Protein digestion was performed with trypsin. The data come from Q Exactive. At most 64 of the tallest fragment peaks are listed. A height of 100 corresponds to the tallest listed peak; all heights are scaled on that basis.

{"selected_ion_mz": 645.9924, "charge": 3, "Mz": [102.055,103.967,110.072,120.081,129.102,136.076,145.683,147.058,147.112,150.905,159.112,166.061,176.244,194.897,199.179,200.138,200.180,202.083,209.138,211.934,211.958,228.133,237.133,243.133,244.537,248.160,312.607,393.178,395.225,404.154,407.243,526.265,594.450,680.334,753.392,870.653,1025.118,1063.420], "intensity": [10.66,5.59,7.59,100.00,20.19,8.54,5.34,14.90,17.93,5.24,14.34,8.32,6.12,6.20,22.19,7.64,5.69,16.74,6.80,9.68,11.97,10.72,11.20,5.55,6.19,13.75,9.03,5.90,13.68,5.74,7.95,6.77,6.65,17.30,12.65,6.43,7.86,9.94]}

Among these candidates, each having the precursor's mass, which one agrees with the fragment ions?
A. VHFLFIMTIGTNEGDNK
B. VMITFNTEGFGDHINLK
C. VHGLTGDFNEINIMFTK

VHGLTGDFNEINIMFTK, choice C.

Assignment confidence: 0.99
Labelled peaks:
102.055: imm(E)
110.072: imm(H)
120.081: imm(F)
129.102: y1-H2O+
147.112: y1+
200.138: int(IN-CO)
209.138: a2+
228.133: int(IN)
237.133: b2+
243.133: int(EI)
248.160: y2+
395.225: y3+
407.243: b4+
526.265: y4+
680.334: b7+
753.392: y6+